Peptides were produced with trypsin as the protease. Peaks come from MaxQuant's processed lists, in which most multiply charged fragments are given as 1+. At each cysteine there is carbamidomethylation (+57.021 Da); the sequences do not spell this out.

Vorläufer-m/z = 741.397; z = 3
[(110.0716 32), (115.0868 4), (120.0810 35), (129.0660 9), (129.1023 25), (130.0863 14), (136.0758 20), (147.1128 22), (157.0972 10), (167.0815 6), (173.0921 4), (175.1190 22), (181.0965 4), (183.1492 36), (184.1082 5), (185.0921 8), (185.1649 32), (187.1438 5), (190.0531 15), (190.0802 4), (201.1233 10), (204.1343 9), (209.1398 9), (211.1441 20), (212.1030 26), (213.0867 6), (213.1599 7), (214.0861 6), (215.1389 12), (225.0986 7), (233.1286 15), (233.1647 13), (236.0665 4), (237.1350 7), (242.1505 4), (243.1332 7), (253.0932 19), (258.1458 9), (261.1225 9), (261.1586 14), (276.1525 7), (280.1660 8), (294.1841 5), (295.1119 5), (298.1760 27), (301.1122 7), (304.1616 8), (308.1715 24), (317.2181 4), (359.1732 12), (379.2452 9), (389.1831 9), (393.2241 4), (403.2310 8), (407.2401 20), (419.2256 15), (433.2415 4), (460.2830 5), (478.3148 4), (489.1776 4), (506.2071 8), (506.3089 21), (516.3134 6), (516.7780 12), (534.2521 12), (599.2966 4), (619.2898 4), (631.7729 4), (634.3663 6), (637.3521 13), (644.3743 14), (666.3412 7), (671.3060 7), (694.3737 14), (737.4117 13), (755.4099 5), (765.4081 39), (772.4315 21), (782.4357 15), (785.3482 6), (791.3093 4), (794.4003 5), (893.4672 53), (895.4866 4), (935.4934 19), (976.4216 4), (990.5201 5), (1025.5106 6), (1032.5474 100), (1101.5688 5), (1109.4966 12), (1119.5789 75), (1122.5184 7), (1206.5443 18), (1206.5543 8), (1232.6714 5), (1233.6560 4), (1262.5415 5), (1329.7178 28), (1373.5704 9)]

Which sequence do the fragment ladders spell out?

A neutral mass of 2221.169 Da follows from the precursor at m/z 741.397 with charge 3+.

Here is the y series, read from the C-terminus and starting from water plus a proton (19.018):
y1 175.1190: +156.1012 = R
y2 304.1616: +129.0426 = E
y3 403.2310: +99.0694 = V
y4 516.3134: +113.0824 = L/I
y5 644.3743: +128.0609 = Q
y6 772.4315: +128.0572 = Q
y7 935.4934: +163.0619 = Y
y8 1032.5474: +97.0540 = P
y9 1119.5789: +87.0315 = S
y10 1232.6714: +113.0925 = L/I
y11 1329.7178: +97.0464 = P
Mass difference, last y ion to MH+: 892.46 = a gap, not read here

From a start of one proton (1.007), the b ions read from the N-terminal end:
b? 308.1715: +307.1642 = a gap, not read here
b? 407.2401: +99.0686 = V
b? 506.3089: +99.0688 = V
b? 637.3521: +131.0432 = M
b? 694.3737: +57.0216 = G
b? 765.4081: +71.0344 = A
b? 893.4672: +128.0591 = Q
b? 990.5201: +97.0529 = P

The steps fix [307.1642]VVMGAQPLSPYQQLVER, where a mass stands for residues that they leave open. Any L could be I.

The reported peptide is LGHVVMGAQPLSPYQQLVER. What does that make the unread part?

307.1642 Da is LGH, whose residues add up to 307.164.
Peptide mass: 2221.168 Da (calculated).

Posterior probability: 99%
Assignments: 1032.5474 -> y8, 1119.5789 -> y9, 893.4672 -> b9, 765.4081 -> b8, 183.1492 -> int PL-CO, 110.0716 -> H immonium, 185.1649 -> int LV-CO, 1329.7178 -> y11, 298.1760 -> int PLS, 308.1715 -> b3, 175.1190 -> y1, 506.3089 -> b5, 772.4315 -> y6, 407.2401 -> b4, 211.1441 -> int PL, 136.0758 -> Y immonium, 935.4934 -> y7, 233.1286 -> int PY-CO, 644.3743 -> y5, 694.3737 -> b7, 637.3521 -> b6, 737.4117 -> a8, 359.1732 -> int VMGA, 516.7780 -> y8²⁺, 201.1233 -> int LS, 157.0972 -> int SP-CO, 261.1225 -> int PY, 129.0660 -> int GA, 379.2452 -> a4, 389.1831 -> int PYQ, 209.1398 -> int HV-CO, 185.0921 -> int SP, 403.2310 -> y3, 280.1660 -> int PLS-H2O, 304.1616 -> y2, 237.1350 -> int HV, 213.1599 -> int LV, 516.3134 -> y4, 167.0815 -> int SP-H2O, 990.5201 -> b10, 1101.5688 -> y9-H2O, 755.4099 -> y6-NH3, 1232.6714 -> y10, 242.1505 -> int QL, 478.3148 -> a5, 393.2241 -> int GHVV